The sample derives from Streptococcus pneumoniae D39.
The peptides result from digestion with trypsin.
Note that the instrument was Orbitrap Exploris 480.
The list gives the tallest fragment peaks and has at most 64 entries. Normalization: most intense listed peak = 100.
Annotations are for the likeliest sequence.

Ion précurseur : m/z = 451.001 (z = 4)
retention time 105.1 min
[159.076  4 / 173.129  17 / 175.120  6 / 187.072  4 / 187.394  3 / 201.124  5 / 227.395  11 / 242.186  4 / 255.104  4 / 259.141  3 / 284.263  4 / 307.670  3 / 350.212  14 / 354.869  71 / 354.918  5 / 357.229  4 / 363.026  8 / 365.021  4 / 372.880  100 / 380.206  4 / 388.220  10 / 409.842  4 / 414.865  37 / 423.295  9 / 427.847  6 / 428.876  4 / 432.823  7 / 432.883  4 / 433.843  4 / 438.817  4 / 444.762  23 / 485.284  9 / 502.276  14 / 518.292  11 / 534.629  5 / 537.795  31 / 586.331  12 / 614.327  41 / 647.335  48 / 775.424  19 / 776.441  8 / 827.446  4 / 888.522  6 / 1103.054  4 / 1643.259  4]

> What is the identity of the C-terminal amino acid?
Arginine, written R.

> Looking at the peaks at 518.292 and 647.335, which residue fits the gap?
Observed difference: 129.043. Matching residue: glutamate (E). Residue mass: 129.043.

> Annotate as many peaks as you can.
647.34 = y5 | 614.33 = b5 | 537.80 = y9++ | 444.76 = y7++ | 173.13 = a2 | 502.28 = y8++ | 586.33 = a5 | 518.29 = y4 | 388.22 = y6++ | 485.28 = b4 | 175.12 = y1 | 888.52 = y7 | 201.12 = b2 | 159.08 = int(AD-CO) | 187.07 = int(AD) | 357.23 = b3 | 242.19 = int(LK) | 307.67 = b5++ | 259.14 = y2-NH3

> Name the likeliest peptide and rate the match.
SLRQEIADLKEELTR, 99%

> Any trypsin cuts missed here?
Count: 2. Location: after R3 and K10.

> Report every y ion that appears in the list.
y1, y4, y5, y6, y7, y8 and y9.